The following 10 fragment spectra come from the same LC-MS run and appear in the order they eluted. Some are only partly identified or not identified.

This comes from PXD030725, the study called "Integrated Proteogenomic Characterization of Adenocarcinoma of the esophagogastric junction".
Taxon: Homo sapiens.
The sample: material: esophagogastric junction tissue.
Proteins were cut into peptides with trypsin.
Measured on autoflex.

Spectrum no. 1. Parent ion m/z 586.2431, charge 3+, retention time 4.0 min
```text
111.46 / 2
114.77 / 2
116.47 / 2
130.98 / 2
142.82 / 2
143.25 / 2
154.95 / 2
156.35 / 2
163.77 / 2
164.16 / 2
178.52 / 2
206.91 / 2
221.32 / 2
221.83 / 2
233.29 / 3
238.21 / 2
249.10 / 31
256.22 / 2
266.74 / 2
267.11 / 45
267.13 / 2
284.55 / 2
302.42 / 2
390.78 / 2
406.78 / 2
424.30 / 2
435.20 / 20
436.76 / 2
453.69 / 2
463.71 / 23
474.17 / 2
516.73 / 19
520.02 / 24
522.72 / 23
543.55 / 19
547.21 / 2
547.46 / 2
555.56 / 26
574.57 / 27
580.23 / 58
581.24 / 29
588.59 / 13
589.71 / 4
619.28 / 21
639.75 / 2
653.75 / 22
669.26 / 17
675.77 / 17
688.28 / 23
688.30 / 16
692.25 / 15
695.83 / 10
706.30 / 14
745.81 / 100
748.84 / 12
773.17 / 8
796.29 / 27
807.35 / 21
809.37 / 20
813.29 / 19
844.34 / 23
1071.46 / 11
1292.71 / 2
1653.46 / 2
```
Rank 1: EHDSAEGSHTSGQSN[Deamidated]GR
Est. probability: 0.30
Other candidates: EHDSAEGSHTSGQ[Deamidated]SNGR (confidence 0.05)
The site of the modification is ambiguous.
Neutral mass: 1755.707 Da
Labelled peaks, taking the likeliest candidate: 619.28 = y6; 807.35 = y8; 688.30 = y14²⁺; 745.81 = y15²⁺; 267.11 = b2; 669.26 = b6; 813.29 = b8; 463.71 = y9-H2O²⁺; 1071.46 = y11-NH3; 249.10 = b2-H2O; 653.75 = b13-NH3²⁺; 580.23 = precursor-H2O³⁺

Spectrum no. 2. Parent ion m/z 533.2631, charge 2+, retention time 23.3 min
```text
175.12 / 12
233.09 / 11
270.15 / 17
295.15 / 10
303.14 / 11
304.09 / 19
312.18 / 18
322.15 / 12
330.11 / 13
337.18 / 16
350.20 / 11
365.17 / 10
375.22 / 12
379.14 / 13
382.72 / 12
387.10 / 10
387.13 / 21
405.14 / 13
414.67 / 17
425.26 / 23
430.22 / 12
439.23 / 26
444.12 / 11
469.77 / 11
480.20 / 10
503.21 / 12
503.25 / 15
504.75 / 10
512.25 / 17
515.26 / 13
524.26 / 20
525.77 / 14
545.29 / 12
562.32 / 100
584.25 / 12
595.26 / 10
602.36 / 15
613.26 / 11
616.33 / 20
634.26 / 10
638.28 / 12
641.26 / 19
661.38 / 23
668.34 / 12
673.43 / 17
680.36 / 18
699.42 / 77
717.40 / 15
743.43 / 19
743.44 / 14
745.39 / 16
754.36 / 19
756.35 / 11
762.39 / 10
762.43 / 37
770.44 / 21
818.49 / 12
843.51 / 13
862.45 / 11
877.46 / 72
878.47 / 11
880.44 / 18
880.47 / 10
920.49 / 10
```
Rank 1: GMDTVHIHR
Est. probability: 0.99
Molecular formula: C44H72N16O13S; Neutral mass: 1064.512 Da
Labelled peaks: 175.12 = y1; 312.18 = y2; 425.26 = y3; 562.32 = y4; 661.38 = y5; 762.43 = y6; 877.46 = y7; 439.23 = y7²⁺; 504.75 = y8²⁺; 304.09 = b3; 405.14 = b4; 641.26 = b6; 754.36 = b7; 295.15 = y2-NH3; 545.29 = y4-NH3; 745.39 = y6-NH3; 430.22 = y7-H2O²⁺; 387.13 = b4-H2O; 524.26 = precursor-H2O²⁺

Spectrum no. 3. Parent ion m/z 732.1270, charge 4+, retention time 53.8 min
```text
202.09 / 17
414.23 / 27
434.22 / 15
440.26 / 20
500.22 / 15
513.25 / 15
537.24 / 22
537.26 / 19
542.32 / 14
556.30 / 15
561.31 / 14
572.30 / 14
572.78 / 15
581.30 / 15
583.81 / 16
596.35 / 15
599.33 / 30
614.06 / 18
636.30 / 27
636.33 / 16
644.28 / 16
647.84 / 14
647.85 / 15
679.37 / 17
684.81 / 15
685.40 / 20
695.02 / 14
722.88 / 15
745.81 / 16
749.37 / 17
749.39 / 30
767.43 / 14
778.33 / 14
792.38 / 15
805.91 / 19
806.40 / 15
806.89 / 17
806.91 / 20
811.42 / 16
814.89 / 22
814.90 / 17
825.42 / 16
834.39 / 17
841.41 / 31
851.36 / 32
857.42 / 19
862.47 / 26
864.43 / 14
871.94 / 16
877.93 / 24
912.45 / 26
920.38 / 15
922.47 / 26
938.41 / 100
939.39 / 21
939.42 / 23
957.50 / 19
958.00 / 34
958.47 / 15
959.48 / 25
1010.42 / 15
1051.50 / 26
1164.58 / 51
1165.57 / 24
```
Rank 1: KQQNVDQAVATLQGEGLSVTGTVC[Carbamidomethyl]HVGK at M+1
Est. probability: 0.75
Other candidates: KQQNVDQAVATLQ[Deamidated]GEGLSVTGTVC[Carbamidomethyl]HVGK (confidence 0.10)
The 1 Da shift has two readings: isotope or deamidation.
Neutral mass: 2924.479 Da (M+1 peak)
Labelled peaks, taking the likeliest candidate: 440.26 = y4; 857.42 = y8; 958.47 = y9; 814.90 = y16²⁺; 581.30 = y17³⁺; 957.50 = y19²⁺; 841.41 = b7; 912.45 = b8; 805.91 = b15²⁺; 806.40 = y16-NH3²⁺; 825.42 = b16-H2O²⁺; 958.00 = y19²⁺ isotope; 959.48 = y9 isotope

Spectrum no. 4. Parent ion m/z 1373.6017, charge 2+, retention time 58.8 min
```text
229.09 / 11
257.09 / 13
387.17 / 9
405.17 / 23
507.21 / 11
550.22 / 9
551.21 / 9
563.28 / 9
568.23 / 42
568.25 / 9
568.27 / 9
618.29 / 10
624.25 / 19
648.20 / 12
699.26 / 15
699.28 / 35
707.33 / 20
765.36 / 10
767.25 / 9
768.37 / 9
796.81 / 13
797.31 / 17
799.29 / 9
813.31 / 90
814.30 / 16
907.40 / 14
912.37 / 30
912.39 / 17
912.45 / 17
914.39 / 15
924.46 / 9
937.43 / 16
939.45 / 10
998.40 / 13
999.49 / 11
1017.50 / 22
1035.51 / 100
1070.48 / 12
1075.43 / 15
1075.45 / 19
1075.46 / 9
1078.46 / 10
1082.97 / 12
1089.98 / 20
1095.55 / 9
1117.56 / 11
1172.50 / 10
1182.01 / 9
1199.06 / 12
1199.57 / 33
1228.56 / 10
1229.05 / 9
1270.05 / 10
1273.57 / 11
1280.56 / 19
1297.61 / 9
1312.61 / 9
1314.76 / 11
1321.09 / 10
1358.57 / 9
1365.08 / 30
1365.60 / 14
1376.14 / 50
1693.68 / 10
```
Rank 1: ITYGQGSGTAVYNNNMYVNMYNTGN
Est. probability: 0.90
Molecular formula: C117H172N32O41S2; Neutral mass: 2745.189 Da
Labelled peaks: 405.17 = y4; 568.23 = y5; 699.28 = y6; 813.31 = y7; 1075.45 = y9; 563.28 = b5; 707.33 = b7; 1035.51 = b11; 1312.61 = b13; 550.22 = y5-H2O; 551.21 = y5-NH3; 1693.68 = y14-H2O; 1017.50 = b11-H2O; 1365.08 = precursor-NH3²⁺; 229.09 = int(NN)

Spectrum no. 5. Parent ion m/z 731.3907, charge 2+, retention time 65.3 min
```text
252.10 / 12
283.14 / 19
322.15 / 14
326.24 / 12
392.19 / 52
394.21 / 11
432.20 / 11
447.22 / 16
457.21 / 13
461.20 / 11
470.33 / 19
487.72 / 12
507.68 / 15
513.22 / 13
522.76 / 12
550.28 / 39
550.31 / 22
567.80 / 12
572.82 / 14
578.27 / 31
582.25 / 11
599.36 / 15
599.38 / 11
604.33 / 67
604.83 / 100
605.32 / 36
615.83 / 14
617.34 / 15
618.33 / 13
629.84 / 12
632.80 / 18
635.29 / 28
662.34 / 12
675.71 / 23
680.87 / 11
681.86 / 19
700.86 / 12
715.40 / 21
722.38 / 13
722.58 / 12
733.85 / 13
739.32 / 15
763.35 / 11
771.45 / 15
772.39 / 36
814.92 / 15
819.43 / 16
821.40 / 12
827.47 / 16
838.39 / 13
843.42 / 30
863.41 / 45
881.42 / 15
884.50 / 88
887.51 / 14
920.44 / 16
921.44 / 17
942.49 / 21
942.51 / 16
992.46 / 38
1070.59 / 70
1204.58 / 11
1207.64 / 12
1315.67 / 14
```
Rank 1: [Delta:H(2)C(2)]-VEHWGLDEPLLK
Est. probability: 0.60
Neutral mass: 1460.767 Da
Labelled peaks: 470.33 = y4; 599.38 = y5; 827.47 = y7; 884.50 = y8; 1070.59 = y9; 1207.64 = y10; 604.33 = y10²⁺; 392.19 = b3; 578.27 = b4; 635.29 = b5; 863.41 = b7; 432.20 = b7²⁺; 992.46 = b8; 1315.67 = b11; 487.72 = b8-H2O²⁺; 550.28 = a4; 722.38 = precursor-H2O²⁺

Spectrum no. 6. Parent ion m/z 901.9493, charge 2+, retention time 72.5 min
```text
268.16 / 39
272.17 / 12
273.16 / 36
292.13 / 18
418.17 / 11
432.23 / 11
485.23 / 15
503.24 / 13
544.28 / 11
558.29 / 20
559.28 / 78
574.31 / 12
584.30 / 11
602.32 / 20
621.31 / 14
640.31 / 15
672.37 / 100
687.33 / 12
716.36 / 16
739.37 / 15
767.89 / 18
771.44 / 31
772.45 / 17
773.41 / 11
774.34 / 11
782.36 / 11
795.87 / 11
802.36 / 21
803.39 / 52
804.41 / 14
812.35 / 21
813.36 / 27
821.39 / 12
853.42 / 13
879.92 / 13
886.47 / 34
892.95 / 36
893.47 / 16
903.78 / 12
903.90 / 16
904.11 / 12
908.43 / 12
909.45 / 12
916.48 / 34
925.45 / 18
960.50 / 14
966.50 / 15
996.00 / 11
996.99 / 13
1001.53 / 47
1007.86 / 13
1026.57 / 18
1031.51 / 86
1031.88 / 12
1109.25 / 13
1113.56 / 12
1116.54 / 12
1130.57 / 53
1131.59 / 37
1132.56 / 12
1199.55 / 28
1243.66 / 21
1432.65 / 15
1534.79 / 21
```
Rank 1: [Delta:H(2)C(2)]-VFVGEEDPEAESVTLR
Est. probability: 0.35
Neutral mass: 1801.884 Da
Labelled peaks: 1001.53 = y9; 1116.54 = y10; 273.16 = b2; 558.29 = b5; 687.33 = b6; 802.36 = b7; 886.47 = y8-H2O

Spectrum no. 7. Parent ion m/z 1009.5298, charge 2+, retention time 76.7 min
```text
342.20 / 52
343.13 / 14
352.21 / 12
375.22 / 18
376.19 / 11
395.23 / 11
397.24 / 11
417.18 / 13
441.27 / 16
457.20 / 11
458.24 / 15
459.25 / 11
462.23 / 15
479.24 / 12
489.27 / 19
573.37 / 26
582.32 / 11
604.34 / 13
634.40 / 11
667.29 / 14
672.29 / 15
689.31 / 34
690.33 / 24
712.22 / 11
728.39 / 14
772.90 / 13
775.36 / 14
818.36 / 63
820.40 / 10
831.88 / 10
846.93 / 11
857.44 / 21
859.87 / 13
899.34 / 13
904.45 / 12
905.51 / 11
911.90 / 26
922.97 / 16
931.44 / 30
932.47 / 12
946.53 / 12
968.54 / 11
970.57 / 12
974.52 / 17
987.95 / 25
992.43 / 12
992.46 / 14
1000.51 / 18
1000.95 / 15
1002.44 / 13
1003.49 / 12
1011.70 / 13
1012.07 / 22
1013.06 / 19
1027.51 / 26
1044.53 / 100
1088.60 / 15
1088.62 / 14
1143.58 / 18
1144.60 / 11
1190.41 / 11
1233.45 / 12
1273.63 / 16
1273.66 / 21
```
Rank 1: IVEVFGTEVLLEN[Deamidated]GDINR
Est. probability: 0.55
Other candidates: IVEVFGTEVLLENGDIN[Deamidated]R (confidence 0.25)
The site of the modification is ambiguous.
Neutral mass: 2017.045 Da
Labelled peaks, taking the likeliest candidate: 689.31 = y6; 818.36 = y7; 931.44 = y8; 1044.53 = y9; 1143.58 = y10; 342.20 = b3; 441.27 = b4; 974.52 = b9; 672.29 = y6-NH3; 1027.51 = y9-NH3; 728.39 = b7-H2O; 857.44 = b8-H2O; 1000.51 = precursor-H2O²⁺; 376.19 = int(EVF)

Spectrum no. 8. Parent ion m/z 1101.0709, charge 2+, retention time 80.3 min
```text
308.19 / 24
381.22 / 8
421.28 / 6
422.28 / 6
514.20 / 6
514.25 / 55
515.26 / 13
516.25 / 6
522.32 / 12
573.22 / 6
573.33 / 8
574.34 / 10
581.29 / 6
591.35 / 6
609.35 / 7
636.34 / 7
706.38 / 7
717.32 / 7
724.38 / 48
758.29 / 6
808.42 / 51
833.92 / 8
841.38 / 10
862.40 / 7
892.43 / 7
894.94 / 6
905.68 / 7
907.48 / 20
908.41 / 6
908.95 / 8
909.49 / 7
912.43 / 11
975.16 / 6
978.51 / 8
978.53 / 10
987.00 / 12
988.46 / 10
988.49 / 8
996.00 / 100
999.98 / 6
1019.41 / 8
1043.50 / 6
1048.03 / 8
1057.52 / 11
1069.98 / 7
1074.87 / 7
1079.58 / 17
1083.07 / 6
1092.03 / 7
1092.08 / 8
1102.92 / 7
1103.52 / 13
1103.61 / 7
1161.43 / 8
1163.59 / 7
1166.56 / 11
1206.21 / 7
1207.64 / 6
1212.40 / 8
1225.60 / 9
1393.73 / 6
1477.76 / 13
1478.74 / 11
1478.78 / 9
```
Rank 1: [Delta:H(2)C(2)]-LAPITSDPTEATAVGAVEASFK
Est. probability: 0.90
Neutral mass: 2200.127 Da
Labelled peaks: 381.22 = y3; 581.29 = y5; 808.42 = y8; 907.48 = y9; 978.53 = y10; 1079.58 = y11; 1477.76 = y15; 996.00 = y20²⁺; 308.19 = b3; 421.28 = b4; 522.32 = b5; 609.35 = b6; 724.38 = b7; 1393.73 = b14; 987.00 = y20-H2O²⁺; 591.35 = b6-H2O; 706.38 = b7-H2O; 1092.08 = precursor-H2O²⁺; 514.25 = int(PITSD)

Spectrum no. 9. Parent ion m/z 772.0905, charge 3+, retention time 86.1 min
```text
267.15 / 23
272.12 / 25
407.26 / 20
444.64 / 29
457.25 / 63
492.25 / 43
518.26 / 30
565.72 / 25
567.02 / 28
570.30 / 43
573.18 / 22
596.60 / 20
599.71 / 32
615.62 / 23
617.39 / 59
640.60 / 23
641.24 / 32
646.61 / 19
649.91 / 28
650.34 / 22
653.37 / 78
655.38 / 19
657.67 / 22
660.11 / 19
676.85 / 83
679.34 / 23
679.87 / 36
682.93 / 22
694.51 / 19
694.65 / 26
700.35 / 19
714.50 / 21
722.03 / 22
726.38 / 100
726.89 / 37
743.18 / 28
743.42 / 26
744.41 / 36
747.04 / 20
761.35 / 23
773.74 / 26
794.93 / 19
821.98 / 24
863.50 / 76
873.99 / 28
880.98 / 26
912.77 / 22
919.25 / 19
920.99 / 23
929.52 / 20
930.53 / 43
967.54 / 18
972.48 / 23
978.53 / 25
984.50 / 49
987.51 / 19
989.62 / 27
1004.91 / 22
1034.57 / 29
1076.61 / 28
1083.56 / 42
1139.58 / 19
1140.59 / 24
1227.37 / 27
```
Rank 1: YAHLVDVGQVGVNVPIPVPLPM
Est. probability: 0.90
Molecular formula: C108H172N26O28S; Neutral mass: 2313.250 Da
Labelled peaks: 457.25 = y4; 653.37 = y6; 863.50 = y8; 1076.61 = y10; 492.25 = b9²⁺; 1139.58 = b11; 570.30 = b11²⁺; 676.85 = b13²⁺; 726.38 = b14²⁺; 929.52 = b18²⁺; 1034.57 = b20²⁺; 920.99 = b18-NH3²⁺; 407.26 = int(VPIP); 1140.59 = b11 isotope

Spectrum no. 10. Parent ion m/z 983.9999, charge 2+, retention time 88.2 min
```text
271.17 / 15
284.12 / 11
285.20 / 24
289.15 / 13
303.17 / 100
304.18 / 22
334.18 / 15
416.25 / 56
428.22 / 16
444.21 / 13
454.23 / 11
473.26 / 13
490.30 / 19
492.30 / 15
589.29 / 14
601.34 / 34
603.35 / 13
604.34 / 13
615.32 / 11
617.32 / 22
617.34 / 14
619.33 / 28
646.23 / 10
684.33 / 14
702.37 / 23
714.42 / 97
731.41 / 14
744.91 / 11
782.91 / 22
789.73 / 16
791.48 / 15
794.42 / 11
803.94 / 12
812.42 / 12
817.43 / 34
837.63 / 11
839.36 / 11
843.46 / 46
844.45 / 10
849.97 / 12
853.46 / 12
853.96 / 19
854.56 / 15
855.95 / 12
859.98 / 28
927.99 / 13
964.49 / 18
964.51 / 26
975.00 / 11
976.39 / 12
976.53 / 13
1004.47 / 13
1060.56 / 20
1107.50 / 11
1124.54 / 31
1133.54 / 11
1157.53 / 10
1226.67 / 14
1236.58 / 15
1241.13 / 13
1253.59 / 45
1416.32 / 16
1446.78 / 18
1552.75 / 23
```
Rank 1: [Delta:H(2)C(2)]-IYLGQLEC[Carbamidomethyl]FSLGNLDAK
Est. probability: 0.90
Neutral mass: 1965.985 Da
Labelled peaks: 617.32 = y6; 817.43 = y8; 964.51 = y9; 1124.54 = y10; 1253.59 = y11; 303.17 = b2; 416.25 = b3; 601.34 = b5; 714.42 = b6; 843.46 = b7; 1107.50 = y10-NH3; 1236.58 = y11-NH3; 1133.54 = b9-NH3; 975.00 = precursor-H2O²⁺; 334.18 = int(YLG)